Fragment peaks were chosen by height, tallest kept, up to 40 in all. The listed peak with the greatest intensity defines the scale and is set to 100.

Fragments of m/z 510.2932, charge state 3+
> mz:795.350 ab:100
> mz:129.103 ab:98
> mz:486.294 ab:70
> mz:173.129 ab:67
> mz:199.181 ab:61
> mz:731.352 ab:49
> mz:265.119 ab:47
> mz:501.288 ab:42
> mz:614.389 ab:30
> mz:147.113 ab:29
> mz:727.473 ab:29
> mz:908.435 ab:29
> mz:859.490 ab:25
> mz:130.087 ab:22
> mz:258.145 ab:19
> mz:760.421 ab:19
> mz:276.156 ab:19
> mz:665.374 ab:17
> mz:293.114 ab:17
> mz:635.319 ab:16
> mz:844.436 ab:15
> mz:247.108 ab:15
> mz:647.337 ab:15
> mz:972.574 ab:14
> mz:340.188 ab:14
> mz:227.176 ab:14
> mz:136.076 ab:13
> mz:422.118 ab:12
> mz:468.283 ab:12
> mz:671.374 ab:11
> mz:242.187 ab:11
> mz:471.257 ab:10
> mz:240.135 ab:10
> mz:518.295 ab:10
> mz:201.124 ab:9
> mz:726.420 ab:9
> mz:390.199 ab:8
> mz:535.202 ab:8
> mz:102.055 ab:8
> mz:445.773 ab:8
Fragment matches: -
Match: not identified
Observed mass: 1527.858 Da

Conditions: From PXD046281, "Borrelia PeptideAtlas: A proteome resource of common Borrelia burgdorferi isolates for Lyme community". The sample derives from Borreliella burgdorferi. Conditions of this sample: run type: fraction series; strain: B31-5A4; extract: total proteome, high pH reversed-phase fractionation; fraction: fraction 12.